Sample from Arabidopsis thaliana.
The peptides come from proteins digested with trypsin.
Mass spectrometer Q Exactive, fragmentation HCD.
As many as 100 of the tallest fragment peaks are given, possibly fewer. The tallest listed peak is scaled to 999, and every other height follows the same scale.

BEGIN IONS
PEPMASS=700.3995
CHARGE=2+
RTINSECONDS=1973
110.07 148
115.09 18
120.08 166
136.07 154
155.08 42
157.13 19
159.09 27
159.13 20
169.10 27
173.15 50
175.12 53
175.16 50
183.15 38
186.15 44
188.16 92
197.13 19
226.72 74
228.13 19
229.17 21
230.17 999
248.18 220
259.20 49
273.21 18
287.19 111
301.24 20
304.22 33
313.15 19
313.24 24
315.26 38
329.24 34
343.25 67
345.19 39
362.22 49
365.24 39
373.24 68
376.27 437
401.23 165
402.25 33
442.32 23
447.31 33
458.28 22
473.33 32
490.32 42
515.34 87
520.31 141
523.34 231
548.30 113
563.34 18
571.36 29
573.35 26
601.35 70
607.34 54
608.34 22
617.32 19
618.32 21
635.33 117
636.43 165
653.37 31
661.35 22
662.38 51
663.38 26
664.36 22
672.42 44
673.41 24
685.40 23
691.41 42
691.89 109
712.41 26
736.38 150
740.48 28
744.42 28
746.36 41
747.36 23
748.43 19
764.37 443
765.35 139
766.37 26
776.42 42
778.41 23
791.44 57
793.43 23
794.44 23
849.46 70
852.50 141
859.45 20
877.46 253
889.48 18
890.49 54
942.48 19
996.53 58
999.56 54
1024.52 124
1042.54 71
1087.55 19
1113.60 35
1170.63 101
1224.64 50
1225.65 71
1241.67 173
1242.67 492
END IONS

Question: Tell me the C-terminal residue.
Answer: K (lysine).

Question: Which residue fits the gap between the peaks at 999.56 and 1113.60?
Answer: The peaks are 114.04 apart, matching asparagine (N) with residue mass 114.04.

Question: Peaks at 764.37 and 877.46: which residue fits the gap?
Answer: Delta = 113.09; match: leucine or isoleucine (L/I) (residue mass 113.08).

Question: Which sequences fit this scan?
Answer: [+229.1629]-GNFSELFK[+229.1629] (0.99)

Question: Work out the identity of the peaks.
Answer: 376.27 = y1, 523.34 = y2, 852.50 = y5, 999.56 = y6, 1113.60 = y7, 287.19 = b1, 401.23 = b2, 548.30 = b3, 635.33 = b4, 764.37 = b5, 877.46 = b6, 1024.52 = b7, 617.32 = b4-H2O, 746.36 = b5-H2O, 859.45 = b6-H2O, 259.20 = a1, 373.24 = a2, 520.31 = a3, 607.34 = a4, 736.38 = a5, 849.46 = a6, 996.53 = a7, 691.89 = prec-NH3++, 120.08 = F immonium, 230.17 = tag ion, 608.34 = a4 isotope, 747.36 = b5-H2O isotope

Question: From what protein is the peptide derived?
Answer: 4-hydroxyphenylpyruvate dioxygenase (HPD, P93836), residues 422 to 429; the same sequence is also encoded elsewhere (other genes: 2).

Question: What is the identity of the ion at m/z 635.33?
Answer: That's b4 at m/z 635.33, in other words the first 4 residues (GNFS), charge 1+.

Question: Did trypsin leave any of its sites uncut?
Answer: None.

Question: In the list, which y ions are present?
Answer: y1, y2, y5, y6 and y7.